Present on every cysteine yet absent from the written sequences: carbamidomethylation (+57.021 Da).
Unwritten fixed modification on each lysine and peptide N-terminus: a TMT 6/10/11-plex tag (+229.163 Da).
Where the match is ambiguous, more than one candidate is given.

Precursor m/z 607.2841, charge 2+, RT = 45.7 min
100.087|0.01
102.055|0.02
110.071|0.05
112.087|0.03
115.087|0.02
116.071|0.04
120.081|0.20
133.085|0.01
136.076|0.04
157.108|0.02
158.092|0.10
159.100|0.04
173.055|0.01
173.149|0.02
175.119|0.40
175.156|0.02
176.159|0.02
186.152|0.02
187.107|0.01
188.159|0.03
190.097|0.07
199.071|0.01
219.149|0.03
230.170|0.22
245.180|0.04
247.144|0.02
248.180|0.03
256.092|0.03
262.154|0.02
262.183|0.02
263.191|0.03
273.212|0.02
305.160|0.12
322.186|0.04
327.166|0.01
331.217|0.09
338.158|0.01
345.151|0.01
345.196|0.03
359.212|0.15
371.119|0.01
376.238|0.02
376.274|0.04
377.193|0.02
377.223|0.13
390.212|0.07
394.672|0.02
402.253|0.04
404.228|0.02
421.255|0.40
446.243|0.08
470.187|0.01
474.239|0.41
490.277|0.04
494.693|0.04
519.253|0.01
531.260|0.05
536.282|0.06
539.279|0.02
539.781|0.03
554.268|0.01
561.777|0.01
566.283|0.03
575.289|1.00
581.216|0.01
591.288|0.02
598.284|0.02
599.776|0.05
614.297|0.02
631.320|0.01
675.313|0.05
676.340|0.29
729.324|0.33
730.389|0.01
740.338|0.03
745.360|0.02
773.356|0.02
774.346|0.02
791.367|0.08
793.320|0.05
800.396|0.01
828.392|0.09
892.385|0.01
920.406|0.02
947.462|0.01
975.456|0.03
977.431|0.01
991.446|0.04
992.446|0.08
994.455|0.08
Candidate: EN[Deamidated]GM[Oxidation]DVFR
Reliability: 99%
Other contenders: none in contention
Calculated mass: 1212.5648 Da
Precursor mass error: -9.2 ppm
Intensity explained: 72%
Precursor neutral mass: 1212.554 Da
Annotated peaks:
175.119	y1
322.186	y2
421.255	y3
536.282	y4
740.338	y6
359.212	b1
474.239	b2
531.260	b3
793.320	b5
892.385	b6
157.108	y1-H2O
158.092	y1-NH3
305.160	y2-NH3
404.228	y3-NH3
519.253	y4-NH3
676.340	y6-CH4SO
791.367	y7-CH4SO
614.297	b4-CH4SO
729.324	b5-CH4SO
828.392	b6-CH4SO
975.456	b7-CH4SO
331.217	a1
446.243	a2
575.289	parent-CH4SO++
598.284	parent-H2O++
102.055	Imm-E
112.087	Imm-R-NH3
120.081	Imm-F
230.170	intact tag

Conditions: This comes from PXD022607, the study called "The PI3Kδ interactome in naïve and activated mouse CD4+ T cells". The origin of the sample is Mus musculus. Conditions of this sample: material: CD4+ T cell blasts; extract: streptavidin affinity purification; mixed: p110δ-AviTag vs control pull-down, unstimulated vs TCR-stimulated. The peptides come from proteins digested with trypsin. Instrument: Q Exactive Plus, HCD.